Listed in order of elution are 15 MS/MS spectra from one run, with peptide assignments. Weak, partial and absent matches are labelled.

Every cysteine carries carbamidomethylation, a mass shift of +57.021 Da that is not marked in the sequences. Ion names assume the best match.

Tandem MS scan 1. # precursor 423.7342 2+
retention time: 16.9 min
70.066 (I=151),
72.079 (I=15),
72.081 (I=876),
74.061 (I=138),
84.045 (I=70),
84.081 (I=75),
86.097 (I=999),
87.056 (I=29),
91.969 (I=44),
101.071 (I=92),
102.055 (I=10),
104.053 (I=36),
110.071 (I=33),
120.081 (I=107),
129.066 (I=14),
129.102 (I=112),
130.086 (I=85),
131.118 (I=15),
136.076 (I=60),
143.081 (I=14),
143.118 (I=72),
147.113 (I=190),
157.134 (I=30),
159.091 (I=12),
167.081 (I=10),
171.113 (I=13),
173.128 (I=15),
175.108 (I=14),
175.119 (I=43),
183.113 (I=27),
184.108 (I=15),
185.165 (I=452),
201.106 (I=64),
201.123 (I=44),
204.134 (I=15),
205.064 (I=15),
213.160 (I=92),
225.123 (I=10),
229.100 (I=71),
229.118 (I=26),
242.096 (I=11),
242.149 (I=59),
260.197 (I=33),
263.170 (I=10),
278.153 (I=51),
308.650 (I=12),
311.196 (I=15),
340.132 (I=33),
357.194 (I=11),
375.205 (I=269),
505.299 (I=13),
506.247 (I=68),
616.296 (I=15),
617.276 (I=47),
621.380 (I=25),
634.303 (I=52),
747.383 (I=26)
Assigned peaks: 70.066 is imm P; 72.081 is imm V; 84.081 is imm K-NH3; 86.097 is imm L/I; 104.053 is imm M; 129.102 is y1-H2O; 130.086 is y1-NH3; 147.113 is y1; 185.165 is a2; 201.106 is internal PM-CO; 213.160 is b2; 229.100 is internal PM; 278.153 is y2; 357.194 is y3-H2O; 375.205 is y3; 617.276 is y5-NH3; 634.303 is y5; 747.383 is y6
Proposed peptide: VLVCPMK
Estimated probability: 0.75
Also possible: something else, 0.25

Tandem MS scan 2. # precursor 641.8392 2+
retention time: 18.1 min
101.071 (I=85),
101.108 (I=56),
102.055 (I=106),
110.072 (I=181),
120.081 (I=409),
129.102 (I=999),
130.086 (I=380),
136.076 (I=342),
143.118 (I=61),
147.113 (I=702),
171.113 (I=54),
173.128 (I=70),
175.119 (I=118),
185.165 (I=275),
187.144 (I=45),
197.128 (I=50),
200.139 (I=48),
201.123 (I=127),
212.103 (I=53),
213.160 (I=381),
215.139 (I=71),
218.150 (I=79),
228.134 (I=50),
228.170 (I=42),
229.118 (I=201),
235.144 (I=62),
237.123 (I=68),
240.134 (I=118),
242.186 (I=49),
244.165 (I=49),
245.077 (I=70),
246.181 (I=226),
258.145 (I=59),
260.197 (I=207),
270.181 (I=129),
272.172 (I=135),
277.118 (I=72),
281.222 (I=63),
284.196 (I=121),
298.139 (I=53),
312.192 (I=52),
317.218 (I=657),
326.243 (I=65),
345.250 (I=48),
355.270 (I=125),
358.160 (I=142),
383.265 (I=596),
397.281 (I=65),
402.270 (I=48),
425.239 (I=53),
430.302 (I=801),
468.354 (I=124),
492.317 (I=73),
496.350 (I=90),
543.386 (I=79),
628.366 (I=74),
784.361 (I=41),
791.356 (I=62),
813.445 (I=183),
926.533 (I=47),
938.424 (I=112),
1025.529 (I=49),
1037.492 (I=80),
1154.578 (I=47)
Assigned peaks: 101.108 is a1; 120.081 is imm F; 129.102 is y1-H2O; 130.086 is y1-NH3; 147.113 is y1; 228.170 is y2-H2O; 246.181 is y2; 345.250 is y3; 492.317 is y4; 791.356 is b7; 938.424 is b8; 1037.492 is b9; 1154.578 is y10
Proposed peptide: KDIGDDFFVVK
Estimated probability: 0.85
Also possible: something else, 0.15

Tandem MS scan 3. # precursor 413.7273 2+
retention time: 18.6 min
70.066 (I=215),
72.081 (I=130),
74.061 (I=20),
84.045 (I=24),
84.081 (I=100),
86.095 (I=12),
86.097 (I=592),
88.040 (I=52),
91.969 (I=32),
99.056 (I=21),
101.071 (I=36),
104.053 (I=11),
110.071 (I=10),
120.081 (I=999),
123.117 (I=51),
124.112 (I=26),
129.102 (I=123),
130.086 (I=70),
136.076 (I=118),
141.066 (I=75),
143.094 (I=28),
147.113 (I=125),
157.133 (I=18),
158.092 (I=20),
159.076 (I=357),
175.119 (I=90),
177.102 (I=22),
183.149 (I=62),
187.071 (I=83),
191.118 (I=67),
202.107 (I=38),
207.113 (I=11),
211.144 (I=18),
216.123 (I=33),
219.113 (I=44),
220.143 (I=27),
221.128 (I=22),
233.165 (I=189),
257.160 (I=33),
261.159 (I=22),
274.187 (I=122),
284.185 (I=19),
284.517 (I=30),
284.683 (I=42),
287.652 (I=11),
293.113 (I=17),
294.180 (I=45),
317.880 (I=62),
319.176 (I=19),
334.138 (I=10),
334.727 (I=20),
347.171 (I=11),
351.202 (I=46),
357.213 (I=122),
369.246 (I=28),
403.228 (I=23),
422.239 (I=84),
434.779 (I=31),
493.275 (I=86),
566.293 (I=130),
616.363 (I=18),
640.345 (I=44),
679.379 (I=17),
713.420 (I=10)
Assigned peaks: -
Proposed peptide: no peptide assigned

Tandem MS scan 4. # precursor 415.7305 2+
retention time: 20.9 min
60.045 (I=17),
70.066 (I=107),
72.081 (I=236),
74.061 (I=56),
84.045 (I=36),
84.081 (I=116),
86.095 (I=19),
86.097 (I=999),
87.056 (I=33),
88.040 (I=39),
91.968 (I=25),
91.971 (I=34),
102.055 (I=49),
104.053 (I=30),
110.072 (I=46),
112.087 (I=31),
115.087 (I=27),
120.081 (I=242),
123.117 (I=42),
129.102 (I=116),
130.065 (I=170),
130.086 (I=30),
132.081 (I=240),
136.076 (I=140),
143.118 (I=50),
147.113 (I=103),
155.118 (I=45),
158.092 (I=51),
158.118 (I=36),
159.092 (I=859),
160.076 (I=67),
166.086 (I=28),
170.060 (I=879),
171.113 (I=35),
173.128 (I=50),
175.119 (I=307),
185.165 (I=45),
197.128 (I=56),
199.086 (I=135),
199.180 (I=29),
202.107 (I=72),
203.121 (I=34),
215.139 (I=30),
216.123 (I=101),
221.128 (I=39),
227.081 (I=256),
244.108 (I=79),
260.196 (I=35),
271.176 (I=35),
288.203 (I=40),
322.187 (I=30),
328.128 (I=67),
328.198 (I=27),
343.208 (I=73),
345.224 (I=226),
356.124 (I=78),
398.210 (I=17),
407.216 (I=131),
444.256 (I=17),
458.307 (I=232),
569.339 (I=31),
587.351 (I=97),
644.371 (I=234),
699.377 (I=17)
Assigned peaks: 86.097 is imm L/I; 88.040 is imm D; 112.087 is imm R-NH3; 158.092 is y1-NH3; 159.092 is imm W; 175.119 is y1; 244.108 is b2; 271.176 is y2-NH3; 288.203 is y2; 407.216 is precursor-NH3++; 569.339 is y5-H2O; 587.351 is y5; 644.371 is y6
Proposed peptide: WGADILR
Estimated probability: 0.40
Also possible: something else, 0.60

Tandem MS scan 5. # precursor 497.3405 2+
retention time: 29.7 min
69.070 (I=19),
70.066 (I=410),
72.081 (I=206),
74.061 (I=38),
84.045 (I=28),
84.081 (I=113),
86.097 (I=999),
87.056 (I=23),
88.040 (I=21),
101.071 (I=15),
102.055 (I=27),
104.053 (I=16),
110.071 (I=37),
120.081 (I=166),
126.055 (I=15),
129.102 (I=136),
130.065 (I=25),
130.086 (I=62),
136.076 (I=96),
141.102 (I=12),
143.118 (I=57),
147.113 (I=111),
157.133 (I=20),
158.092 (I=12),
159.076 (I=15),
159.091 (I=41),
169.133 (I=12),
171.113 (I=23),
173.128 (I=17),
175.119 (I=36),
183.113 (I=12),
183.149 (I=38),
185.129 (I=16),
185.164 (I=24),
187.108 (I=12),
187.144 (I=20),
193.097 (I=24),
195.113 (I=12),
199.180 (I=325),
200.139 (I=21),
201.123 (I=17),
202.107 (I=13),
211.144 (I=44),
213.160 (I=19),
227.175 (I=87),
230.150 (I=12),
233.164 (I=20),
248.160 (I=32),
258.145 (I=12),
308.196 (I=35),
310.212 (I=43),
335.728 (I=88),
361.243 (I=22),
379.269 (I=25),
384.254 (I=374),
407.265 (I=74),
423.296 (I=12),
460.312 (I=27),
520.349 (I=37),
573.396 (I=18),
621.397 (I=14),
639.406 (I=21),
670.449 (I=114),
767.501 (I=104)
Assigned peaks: 70.066 is imm P; 72.081 is imm V; 74.061 is imm T; 84.081 is imm K-NH3; 86.097 is imm L/I; 129.102 is y1-H2O; 130.086 is y1-NH3; 147.113 is y1; 183.149 is internal LP-CO; 185.164 is internal LV-CO; 195.113 is internal PP; 199.180 is a2; 211.144 is internal LP; 213.160 is internal LV; 227.175 is b2; 230.150 is y2-H2O; 248.160 is y2; 308.196 is internal LPP; 310.212 is internal PLV; 335.728 is y6++; 361.243 is y3; 384.254 is y7++; 407.265 is internal PPLV; 423.296 is internal PLVI; 460.312 is y4; 520.349 is internal PPLVI; 573.396 is y5; 621.397 is internal PPLVIT; 670.449 is y6; 767.501 is y7
Proposed peptide: LLPPLVITK
Estimated probability: 0.50
Also possible: ILPPLVLTK, 0.50
Mass alone cannot separate the I and L versions.

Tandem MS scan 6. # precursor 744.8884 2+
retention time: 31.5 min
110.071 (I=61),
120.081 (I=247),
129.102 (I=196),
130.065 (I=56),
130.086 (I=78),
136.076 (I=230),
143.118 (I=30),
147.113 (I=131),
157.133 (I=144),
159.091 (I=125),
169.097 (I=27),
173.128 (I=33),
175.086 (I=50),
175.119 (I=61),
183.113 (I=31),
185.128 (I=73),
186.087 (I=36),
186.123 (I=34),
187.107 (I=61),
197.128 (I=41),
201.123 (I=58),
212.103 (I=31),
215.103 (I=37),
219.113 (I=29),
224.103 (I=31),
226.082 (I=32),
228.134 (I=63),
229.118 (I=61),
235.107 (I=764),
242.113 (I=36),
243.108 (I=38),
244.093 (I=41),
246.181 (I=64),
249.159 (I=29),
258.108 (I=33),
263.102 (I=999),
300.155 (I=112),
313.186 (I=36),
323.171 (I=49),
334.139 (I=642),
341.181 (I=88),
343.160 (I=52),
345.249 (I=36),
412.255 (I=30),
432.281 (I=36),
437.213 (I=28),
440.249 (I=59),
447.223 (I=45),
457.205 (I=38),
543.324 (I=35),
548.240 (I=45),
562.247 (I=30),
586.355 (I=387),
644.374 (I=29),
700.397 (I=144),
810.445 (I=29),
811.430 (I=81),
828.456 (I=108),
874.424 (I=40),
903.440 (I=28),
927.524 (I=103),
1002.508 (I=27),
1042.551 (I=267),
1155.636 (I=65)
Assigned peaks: -
Proposed peptide: no confident match

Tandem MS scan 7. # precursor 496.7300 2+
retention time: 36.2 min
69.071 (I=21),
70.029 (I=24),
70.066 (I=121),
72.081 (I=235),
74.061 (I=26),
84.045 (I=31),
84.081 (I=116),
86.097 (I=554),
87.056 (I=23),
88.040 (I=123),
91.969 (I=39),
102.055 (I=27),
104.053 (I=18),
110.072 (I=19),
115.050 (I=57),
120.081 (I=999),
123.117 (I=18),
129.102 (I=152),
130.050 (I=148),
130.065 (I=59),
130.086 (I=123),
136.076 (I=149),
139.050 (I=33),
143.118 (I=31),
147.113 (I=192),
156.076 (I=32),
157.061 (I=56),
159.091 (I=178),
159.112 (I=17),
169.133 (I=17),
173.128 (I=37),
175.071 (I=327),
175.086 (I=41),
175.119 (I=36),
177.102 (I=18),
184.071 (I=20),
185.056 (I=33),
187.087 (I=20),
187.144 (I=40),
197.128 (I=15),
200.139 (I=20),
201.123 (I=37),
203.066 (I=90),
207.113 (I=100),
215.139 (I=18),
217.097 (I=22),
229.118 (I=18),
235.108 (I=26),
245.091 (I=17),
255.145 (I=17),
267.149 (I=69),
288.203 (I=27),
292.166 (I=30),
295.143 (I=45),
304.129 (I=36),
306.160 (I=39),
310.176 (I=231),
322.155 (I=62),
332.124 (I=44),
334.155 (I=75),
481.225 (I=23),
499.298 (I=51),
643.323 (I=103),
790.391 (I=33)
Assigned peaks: 84.081 is imm K-NH3; 88.040 is a1; 120.081 is imm F; 129.102 is y1-H2O; 130.086 is y1-NH3; 136.076 is imm Y; 147.113 is y1; 159.091 is imm W; 175.071 is a2; 185.056 is b2-H2O; 203.066 is b2; 207.113 is internal SF-CO; 217.097 is internal SF-H2O; 235.108 is internal SF; 267.149 is internal FF-CO; 292.166 is y2-H2O; 295.143 is internal FF; 306.160 is internal FW-CO; 310.176 is y2; 332.124 is b3-H2O; 334.155 is internal FW; 481.225 is internal FFW; 643.323 is y4; 790.391 is y5
Proposed peptide: DSFFWYK
Estimated probability: 0.50
Also possible: something else, 0.50

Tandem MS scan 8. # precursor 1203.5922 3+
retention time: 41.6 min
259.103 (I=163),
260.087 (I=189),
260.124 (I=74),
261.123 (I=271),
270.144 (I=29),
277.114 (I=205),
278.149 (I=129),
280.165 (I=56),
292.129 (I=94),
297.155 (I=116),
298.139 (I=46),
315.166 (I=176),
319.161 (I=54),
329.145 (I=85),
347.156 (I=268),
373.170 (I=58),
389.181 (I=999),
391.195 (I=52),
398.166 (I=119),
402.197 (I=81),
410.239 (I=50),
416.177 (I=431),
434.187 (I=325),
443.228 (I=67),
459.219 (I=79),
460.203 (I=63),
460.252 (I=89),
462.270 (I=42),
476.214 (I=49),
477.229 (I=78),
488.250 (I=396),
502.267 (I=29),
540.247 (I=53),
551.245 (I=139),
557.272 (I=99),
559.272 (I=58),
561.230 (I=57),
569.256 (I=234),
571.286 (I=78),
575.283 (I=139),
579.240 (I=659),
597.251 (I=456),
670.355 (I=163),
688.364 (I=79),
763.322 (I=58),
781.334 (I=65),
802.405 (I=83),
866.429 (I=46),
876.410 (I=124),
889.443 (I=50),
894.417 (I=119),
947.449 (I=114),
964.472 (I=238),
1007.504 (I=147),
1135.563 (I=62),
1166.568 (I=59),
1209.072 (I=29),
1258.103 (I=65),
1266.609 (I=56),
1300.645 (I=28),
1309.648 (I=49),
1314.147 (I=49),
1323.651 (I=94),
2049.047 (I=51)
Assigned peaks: -
Proposed peptide: none found

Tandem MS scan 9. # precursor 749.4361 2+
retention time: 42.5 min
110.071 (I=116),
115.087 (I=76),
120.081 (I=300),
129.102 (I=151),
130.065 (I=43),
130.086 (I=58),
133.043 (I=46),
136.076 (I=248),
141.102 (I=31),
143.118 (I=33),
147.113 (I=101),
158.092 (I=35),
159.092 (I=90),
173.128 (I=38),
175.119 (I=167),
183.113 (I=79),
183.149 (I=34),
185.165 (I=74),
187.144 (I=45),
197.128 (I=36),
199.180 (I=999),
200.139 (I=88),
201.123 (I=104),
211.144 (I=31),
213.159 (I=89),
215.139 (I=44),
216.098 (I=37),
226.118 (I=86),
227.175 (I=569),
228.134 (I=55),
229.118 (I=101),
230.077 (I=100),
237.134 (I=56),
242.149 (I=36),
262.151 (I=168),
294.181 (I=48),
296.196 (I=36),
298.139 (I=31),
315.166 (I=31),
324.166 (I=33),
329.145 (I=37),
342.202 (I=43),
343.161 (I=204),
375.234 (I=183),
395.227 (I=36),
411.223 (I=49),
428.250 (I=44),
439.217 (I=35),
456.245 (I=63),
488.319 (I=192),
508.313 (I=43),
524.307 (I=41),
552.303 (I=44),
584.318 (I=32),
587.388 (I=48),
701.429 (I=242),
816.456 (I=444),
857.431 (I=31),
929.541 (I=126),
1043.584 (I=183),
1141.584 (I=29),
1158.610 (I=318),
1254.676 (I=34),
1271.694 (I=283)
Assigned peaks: 158.092 is y1-NH3; 175.119 is y1; 199.180 is a2; 200.139 is internal AK; 201.123 is internal LD-CO; 227.175 is b2; 228.134 is internal NL; 229.118 is internal LD; 230.077 is internal DN; 242.149 is internal LQ; 552.303 is b5-NH3; 816.456 is y7; 929.541 is y8; 1043.584 is y9; 1141.584 is y10-NH3; 1158.610 is y10; 1254.676 is y11-NH3; 1271.694 is y11
Proposed peptide: IILDNLQAKGKER
Estimated probability: 0.75
Also possible: something else, 0.25

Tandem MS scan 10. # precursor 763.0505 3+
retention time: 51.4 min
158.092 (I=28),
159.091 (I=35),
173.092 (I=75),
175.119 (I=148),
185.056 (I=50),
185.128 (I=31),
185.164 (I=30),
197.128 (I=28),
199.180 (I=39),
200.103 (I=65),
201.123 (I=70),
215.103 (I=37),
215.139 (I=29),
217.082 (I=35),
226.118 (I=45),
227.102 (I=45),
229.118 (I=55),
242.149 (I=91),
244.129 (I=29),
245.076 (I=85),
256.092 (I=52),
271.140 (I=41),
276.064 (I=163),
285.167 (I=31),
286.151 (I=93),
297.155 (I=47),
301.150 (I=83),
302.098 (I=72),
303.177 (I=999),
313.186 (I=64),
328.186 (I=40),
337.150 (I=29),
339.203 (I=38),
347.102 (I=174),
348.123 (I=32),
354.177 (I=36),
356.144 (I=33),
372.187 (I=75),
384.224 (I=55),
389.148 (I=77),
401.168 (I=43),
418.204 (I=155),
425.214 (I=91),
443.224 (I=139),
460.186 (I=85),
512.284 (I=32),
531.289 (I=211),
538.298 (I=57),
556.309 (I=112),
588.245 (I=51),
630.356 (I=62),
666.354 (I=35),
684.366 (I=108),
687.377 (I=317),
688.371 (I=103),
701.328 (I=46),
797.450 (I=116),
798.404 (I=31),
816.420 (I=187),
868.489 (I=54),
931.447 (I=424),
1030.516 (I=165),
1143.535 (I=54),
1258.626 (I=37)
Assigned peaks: -
Proposed peptide: unknown

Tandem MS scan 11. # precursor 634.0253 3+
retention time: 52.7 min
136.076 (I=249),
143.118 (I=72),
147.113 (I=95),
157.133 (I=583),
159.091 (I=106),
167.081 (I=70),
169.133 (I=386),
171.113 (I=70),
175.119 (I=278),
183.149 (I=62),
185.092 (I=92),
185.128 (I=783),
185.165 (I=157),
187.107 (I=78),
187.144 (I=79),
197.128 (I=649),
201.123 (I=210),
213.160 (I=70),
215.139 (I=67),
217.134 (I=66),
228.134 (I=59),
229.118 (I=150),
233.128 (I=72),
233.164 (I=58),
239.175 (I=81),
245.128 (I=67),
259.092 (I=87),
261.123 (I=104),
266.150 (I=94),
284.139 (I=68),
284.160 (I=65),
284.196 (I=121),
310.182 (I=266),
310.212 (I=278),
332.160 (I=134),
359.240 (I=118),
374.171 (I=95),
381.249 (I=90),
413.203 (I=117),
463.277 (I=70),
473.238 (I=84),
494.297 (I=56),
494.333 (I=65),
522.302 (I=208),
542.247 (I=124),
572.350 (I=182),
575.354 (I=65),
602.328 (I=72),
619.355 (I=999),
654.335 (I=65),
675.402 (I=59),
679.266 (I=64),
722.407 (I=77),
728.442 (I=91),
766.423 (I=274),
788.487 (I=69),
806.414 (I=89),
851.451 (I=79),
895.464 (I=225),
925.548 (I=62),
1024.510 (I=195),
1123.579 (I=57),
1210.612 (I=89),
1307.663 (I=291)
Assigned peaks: 136.076 is imm Y; 157.133 is a2; 167.081 is internal PS-H2O; 169.133 is internal PV-CO; 175.119 is y1; 185.092 is internal PS; 185.128 is b2; 185.165 is internal VI-CO; 187.107 is internal SV; 197.128 is internal PV; 213.160 is internal VI; 217.134 is internal FP-CO; 233.128 is internal PY-CO; 245.128 is internal FP; 261.123 is internal PY; 266.150 is internal PSV-H2O; 284.160 is internal PSV; 310.182 is y5++; 310.212 is internal LPV; 332.160 is internal PYA; 359.240 is y3; 374.171 is internal EFP; 494.297 is internal PVIPS; 494.333 is b5; 522.302 is y4; 602.328 is y5-NH3; 619.355 is y5; 766.423 is y6; 895.464 is y7
Proposed peptide: ALLPVIPSVDEFPYAIR
Estimated probability: 0.99
Also possible: none in contention

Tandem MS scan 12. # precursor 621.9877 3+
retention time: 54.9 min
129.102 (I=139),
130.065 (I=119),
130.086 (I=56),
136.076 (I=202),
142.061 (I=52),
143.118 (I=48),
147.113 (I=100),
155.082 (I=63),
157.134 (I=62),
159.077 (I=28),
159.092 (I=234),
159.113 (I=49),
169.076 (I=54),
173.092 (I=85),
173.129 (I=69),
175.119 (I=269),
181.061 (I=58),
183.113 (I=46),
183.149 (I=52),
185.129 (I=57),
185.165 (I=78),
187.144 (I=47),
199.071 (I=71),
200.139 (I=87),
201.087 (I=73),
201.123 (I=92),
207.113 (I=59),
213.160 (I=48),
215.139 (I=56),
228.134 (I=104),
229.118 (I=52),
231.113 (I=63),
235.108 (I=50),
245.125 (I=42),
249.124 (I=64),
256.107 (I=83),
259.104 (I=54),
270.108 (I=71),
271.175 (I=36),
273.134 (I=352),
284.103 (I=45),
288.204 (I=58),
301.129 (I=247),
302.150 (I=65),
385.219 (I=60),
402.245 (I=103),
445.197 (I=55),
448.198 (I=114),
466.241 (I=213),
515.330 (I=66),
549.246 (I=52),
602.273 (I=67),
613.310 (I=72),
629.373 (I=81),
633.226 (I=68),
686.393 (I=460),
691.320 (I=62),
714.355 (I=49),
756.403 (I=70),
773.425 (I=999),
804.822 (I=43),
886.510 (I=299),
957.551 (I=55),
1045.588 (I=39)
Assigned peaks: -
Proposed peptide: unidentified

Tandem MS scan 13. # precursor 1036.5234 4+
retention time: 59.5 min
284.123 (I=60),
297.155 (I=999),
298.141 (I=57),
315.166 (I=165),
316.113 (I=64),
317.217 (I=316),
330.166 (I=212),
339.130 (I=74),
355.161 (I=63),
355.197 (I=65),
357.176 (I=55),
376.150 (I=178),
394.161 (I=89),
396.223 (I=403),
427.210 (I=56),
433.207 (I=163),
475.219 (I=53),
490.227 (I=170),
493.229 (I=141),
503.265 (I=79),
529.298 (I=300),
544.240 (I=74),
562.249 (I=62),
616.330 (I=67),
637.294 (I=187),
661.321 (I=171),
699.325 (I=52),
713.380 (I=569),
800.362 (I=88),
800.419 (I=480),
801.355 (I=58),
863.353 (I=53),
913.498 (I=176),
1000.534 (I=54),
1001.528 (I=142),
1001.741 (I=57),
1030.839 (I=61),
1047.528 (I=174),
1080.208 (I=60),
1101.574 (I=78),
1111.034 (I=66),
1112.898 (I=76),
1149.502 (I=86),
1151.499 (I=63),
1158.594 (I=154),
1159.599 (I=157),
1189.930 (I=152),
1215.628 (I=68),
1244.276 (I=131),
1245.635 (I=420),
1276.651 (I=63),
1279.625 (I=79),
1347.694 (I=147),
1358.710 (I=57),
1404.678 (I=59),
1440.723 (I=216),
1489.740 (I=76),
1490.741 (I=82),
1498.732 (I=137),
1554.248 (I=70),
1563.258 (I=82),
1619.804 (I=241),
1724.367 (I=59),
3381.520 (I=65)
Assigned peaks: -
Proposed peptide: not identified

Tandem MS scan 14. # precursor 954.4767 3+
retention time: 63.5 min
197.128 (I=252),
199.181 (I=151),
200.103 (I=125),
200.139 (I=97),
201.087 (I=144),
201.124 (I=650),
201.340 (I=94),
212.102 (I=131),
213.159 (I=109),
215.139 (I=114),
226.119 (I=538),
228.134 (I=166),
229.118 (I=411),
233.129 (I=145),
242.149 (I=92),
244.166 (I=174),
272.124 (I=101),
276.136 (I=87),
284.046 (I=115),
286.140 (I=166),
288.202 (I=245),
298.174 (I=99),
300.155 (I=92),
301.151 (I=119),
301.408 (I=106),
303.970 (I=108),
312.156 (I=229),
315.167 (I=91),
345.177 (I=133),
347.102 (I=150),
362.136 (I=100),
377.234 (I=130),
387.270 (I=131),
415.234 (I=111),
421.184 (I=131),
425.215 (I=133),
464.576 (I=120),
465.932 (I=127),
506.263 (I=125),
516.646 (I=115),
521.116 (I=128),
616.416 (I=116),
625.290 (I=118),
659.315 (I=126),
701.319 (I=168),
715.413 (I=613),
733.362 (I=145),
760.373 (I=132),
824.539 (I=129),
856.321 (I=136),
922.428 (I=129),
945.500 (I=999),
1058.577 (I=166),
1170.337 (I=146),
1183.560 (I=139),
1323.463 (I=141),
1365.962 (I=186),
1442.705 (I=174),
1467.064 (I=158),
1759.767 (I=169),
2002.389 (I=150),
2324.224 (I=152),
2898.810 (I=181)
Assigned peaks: -
Proposed peptide: unknown

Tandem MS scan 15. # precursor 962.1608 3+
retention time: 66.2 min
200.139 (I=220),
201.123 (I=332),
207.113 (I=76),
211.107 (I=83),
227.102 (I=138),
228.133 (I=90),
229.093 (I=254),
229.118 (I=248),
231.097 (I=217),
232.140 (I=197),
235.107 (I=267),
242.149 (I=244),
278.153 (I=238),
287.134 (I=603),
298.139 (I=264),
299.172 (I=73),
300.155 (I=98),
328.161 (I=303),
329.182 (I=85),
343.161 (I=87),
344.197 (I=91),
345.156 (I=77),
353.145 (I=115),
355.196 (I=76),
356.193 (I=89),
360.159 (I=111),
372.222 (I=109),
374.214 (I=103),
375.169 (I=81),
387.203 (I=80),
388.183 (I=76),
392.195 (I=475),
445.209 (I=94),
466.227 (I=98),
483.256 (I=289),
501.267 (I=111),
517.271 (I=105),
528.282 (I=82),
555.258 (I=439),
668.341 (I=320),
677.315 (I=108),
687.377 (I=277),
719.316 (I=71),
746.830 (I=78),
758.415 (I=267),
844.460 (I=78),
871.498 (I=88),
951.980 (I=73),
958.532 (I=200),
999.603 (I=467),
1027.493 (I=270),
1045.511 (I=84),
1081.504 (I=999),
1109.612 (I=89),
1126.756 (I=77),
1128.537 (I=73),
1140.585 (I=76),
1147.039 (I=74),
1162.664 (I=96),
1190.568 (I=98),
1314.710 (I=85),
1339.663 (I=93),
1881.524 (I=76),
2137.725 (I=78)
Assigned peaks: -
Proposed peptide: unknown

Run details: Proteins were digested with trypsin. The instrument in this experiment was Q Exactive; ions were fragmented by HCD.